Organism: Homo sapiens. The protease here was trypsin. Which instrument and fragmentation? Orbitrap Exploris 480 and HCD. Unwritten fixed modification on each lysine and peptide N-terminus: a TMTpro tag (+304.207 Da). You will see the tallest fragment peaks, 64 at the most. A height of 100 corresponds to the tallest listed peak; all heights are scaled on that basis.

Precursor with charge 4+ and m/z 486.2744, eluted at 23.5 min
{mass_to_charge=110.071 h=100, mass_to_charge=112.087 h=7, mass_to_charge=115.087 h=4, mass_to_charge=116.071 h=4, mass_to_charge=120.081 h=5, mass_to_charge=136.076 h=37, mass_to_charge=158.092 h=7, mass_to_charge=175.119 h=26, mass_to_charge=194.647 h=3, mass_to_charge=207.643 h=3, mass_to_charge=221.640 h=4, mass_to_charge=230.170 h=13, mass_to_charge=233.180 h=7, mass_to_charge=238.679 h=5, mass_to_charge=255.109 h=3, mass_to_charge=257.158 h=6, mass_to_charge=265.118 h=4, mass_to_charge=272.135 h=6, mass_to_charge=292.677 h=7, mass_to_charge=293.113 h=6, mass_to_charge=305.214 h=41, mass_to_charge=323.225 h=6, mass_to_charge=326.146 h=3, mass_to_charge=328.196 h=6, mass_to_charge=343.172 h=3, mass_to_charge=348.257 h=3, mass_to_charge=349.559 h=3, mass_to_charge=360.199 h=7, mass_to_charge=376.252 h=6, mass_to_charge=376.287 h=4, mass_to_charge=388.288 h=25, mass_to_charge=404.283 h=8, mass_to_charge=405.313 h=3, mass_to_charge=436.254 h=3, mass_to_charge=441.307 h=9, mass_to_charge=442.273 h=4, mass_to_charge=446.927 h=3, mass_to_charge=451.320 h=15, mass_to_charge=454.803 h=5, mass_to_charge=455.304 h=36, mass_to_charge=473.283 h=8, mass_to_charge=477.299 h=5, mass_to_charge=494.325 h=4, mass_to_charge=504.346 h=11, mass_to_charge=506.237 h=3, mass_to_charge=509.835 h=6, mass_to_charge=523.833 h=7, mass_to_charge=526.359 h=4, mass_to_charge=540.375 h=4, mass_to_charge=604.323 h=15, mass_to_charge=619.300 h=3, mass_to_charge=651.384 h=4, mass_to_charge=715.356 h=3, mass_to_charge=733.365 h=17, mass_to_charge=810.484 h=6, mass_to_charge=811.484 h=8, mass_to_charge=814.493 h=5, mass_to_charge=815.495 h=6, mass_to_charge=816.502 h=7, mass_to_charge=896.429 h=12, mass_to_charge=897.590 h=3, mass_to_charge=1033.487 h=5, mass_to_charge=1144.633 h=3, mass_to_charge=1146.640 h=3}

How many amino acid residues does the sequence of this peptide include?
11 residues.

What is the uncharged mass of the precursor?
With 1.00728 as the proton mass, (m/z − 1.00728) × 4 = 1941.068 Da.

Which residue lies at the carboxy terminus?
Arginine, i.e. R.

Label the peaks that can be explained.
imm H at 110.071; imm R-NH3 at 112.087; imm Y at 136.076; y1-NH3 at 158.092; y1 at 175.119; internal YE-CO at 265.118; y2-NH3 at 272.135; internal YE at 293.113; tag ion at 305.214; y3-NH3 at 343.172; a1 at 348.257; b4³⁺ at 349.559; y3 at 360.199; b1 at 376.252; b6³⁺ at 446.927; b3²⁺ at 455.304; y4 at 473.283; b2 at 477.299; b4²⁺ at 523.833; y5 at 604.323; y6-H2O at 715.356; y6 at 733.365; y7 at 896.429; y8 at 1033.487

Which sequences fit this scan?
#1 ATKHYEMLANR [99%]

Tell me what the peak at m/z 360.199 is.
The m/z 360.199 peak is y3, meaning the last 3 residues (ANR), charge 1+.